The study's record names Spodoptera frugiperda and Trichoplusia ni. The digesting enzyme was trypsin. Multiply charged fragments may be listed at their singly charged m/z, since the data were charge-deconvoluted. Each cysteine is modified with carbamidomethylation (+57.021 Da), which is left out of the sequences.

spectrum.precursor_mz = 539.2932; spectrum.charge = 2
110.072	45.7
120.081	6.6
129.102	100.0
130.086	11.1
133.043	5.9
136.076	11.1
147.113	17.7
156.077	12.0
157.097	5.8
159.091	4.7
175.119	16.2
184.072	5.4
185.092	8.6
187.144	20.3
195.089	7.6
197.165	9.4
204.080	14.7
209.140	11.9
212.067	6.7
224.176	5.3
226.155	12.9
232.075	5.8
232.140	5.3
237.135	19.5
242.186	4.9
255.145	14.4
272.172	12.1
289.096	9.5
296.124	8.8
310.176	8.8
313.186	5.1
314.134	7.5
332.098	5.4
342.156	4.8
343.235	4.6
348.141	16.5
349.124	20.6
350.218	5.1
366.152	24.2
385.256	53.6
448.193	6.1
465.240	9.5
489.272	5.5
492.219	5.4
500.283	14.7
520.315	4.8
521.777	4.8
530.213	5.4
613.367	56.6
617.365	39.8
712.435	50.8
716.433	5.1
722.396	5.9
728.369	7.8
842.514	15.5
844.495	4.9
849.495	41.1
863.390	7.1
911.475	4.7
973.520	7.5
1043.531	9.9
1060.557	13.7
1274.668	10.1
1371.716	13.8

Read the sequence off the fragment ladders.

In neutral form, the 2+ precursor at m/z 539.2932 has a mass of 1076.572 Da.

Starting from water plus a proton (19.018), the y series reads from the C-terminus:
y1 175.119: +156.101 = R
y2 272.172: +97.053 = P
y3 385.256: +113.084 = L/I
y4 500.283: +115.027 = D
y5 613.367: +113.084 = L/I
y6 712.435: +99.068 = V
y7 849.495: +137.060 = H
MH+ - last y ion: 228.08 = a gap consistent with M + P, or N + N

Result: (228.08 Da)HVLDLPR, incomplete where a mass is shown. L is written for L/I.

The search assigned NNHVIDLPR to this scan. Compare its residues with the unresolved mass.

The gap of 228.08 is NN, calculated 228.086.
Calculated mass 1076.573 Da; observed 1076.572 Da.

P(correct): 0.99
Labelled peaks:
110.072,immonium H
175.119,y1
209.140,int HV-CO
212.067,b2-NH3
237.135,int HV
255.145,y2-NH3
272.172,y2
348.141,b3-H2O
349.124,b3-NH3
350.218,int HVI
366.152,b3
385.256,y3
448.193,b4-NH3
500.283,y4
613.367,y5
712.435,y6
849.495,y7